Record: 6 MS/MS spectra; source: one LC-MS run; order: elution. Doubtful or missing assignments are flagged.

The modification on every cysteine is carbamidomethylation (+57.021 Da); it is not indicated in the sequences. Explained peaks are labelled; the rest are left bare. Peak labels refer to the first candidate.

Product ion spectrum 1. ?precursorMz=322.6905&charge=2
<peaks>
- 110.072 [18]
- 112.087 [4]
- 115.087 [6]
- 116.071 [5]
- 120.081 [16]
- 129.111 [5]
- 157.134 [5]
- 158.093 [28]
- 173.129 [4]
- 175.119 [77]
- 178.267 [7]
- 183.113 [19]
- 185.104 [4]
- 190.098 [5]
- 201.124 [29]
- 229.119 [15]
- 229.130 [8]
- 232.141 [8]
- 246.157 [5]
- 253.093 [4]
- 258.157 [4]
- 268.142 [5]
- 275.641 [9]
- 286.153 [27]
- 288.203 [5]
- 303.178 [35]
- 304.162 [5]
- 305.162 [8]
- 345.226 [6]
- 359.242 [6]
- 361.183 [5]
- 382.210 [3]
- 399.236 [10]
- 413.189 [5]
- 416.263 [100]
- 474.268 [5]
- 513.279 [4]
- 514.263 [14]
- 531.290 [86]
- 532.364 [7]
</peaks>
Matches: none found

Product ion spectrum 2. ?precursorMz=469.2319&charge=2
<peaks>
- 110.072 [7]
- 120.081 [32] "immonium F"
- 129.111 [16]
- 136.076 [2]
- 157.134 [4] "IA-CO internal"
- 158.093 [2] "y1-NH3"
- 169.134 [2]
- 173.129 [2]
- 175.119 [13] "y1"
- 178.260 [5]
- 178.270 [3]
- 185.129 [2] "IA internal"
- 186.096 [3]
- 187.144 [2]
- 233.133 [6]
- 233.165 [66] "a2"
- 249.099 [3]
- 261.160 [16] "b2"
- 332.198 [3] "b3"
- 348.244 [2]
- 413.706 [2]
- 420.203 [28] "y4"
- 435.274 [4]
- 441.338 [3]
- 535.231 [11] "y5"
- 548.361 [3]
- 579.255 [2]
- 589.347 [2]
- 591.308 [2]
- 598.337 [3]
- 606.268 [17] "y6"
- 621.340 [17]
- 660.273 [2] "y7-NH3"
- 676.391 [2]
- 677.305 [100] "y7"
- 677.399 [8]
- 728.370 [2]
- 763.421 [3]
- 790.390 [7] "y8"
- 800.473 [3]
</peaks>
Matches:
- FIAADGGMR	98%
Calculated monoisotopic mass: 936.4487 Da
Precursor error: +0.5 ppm
Explained intensity: 73%
Cleavages seen: 6 of 8
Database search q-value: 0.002

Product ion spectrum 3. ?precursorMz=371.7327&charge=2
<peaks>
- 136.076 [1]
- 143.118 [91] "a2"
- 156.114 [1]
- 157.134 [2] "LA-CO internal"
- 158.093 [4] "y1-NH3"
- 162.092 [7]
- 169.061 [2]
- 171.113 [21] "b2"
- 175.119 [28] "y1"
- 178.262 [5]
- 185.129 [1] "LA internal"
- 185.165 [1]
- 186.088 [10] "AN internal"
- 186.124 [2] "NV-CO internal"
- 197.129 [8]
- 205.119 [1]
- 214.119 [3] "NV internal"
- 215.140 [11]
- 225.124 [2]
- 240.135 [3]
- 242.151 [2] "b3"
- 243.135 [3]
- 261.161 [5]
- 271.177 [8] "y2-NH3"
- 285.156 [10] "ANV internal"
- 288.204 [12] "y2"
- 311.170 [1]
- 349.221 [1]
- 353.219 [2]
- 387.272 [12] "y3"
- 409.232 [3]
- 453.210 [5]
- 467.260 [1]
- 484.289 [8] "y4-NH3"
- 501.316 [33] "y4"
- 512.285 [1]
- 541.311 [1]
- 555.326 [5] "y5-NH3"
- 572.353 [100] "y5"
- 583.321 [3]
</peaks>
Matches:
- GLANVLR	80%

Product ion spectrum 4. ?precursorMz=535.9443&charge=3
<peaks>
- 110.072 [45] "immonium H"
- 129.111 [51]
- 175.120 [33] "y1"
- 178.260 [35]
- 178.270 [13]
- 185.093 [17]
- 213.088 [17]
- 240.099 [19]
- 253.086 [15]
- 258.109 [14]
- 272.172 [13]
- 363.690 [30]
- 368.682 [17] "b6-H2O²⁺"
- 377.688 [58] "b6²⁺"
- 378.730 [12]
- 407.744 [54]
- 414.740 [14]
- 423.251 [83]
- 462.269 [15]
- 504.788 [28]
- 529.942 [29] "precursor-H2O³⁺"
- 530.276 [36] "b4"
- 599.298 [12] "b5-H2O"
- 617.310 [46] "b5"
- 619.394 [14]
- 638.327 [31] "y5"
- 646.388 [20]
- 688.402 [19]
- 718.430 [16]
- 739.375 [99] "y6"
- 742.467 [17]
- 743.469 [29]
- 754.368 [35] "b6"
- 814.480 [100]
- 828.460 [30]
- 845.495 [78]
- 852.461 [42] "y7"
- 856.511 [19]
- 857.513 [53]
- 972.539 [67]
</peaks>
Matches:
- REMLSHLTTNFTR	98%
Calculated monoisotopic mass: 1604.8093 Da
Precursor error: +1.1 ppm
Explained intensity: 35%
Cleavages seen: 6 of 12
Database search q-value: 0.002

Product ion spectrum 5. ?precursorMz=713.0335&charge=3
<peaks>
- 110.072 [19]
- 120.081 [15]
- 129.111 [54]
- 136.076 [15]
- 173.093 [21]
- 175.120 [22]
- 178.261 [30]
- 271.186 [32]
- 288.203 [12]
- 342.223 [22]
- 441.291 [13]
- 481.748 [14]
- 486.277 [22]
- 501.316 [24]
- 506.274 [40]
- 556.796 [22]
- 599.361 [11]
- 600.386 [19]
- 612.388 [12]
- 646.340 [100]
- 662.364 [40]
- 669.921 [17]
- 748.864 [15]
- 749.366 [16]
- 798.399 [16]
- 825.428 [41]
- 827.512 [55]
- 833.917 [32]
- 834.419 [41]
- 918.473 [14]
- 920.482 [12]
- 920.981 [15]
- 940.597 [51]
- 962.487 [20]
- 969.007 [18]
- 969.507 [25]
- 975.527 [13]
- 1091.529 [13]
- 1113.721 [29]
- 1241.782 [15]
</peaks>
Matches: none found

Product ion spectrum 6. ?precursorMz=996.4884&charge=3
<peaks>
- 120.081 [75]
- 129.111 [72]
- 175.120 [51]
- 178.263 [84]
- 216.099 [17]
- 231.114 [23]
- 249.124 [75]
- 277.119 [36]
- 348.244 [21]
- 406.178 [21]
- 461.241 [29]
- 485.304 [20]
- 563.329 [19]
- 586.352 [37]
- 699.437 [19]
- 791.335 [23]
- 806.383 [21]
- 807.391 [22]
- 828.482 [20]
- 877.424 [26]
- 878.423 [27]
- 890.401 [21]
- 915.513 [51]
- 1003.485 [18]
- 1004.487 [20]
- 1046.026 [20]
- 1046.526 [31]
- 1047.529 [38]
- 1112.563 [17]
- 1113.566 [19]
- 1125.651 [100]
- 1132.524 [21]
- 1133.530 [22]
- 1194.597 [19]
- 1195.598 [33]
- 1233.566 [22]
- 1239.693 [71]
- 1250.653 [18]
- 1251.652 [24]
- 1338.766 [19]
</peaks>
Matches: unknown

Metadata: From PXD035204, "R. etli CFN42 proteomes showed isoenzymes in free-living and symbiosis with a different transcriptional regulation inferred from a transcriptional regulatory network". Organism: Rhizobium etli CFN 42. Sample conditions: strain: CFN42; material: free-living cells; setting: free-living culture; time: 6 h growth; medium: minimal medium with ammonium chloride and succinate. For digestion, trypsin was used. MS instrument: LTQ | fragmentation: HCD.